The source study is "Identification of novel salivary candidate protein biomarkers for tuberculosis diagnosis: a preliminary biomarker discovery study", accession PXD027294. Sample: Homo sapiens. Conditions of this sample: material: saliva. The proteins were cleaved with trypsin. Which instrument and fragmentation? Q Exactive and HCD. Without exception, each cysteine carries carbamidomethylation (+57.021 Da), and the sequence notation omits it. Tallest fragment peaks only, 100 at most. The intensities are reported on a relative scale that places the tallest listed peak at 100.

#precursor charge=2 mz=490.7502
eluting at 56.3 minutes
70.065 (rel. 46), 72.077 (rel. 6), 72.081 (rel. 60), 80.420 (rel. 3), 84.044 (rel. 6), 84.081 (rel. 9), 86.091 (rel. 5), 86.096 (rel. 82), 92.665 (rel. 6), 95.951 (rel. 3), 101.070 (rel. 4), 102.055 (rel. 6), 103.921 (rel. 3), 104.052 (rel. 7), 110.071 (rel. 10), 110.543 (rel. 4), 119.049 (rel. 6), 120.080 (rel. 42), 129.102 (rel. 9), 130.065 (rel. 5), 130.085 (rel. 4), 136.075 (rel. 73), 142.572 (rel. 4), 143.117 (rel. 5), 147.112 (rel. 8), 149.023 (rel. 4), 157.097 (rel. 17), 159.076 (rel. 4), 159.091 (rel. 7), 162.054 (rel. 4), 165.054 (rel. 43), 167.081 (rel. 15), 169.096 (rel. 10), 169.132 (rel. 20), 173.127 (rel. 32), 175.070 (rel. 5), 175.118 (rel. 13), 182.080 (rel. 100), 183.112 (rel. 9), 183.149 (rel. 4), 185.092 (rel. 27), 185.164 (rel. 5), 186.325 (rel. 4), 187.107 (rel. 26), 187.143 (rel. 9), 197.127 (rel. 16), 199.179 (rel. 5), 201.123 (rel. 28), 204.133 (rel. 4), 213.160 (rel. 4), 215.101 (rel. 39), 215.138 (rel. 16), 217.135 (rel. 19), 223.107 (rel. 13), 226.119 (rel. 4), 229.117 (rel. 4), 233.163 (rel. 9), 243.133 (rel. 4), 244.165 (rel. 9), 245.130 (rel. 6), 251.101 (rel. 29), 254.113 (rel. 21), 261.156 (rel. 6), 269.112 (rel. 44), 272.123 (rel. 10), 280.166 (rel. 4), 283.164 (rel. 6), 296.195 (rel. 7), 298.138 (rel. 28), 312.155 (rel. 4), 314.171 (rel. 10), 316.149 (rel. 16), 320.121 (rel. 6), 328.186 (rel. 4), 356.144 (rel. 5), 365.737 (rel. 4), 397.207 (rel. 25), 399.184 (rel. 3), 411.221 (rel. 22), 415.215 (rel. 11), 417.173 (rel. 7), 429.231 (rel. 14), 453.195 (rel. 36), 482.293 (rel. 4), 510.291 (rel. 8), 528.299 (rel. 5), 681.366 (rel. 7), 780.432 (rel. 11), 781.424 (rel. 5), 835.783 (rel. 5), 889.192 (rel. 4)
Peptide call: VDVTLPSSY
Estimated confidence: near certain, 99%
Molecular formula: C44H69N9O16 | Theoretical neutral mass: 979.4862 Da | Precursor error: -0.4 ppm | Share of listed intensity explained: 65% | Bonds covered: 7 of 8 | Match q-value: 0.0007 | Organism: Homo sapiens | Neutral mass: 979.486 Da | Order taken from the database: V1-D2
Peak identities:
* 70.065 = imm. P
* 72.081 = imm. V
* 86.096 = imm. L/I
* 136.075 = imm. Y
* 157.097 = int PS-CO
* 167.081 = int PS-H2O
* 173.127 = int VT-CO
* 175.070 = int SS
* 182.080 = y1
* 183.112 = int VT-H2O
* 185.092 = int PS
* 187.107 = a2
* 187.143 = int TL-CO
* 197.127 = int TL-H2O
* 201.123 = int VT
* 215.101 = b2
* 215.138 = int TL
* 251.101 = y2-H2O
* 254.113 = int PSS-H2O
* 269.112 = y2
* 272.123 = int PSS
* 298.138 = int DVT-H2O
* 314.171 = b3
* 316.149 = int DVT
* 356.144 = y3
* 397.207 = b4-H2O
* 415.215 = b4
* 429.231 = int DVTL
* 453.195 = y4
* 510.291 = b5-H2O
* 528.299 = b5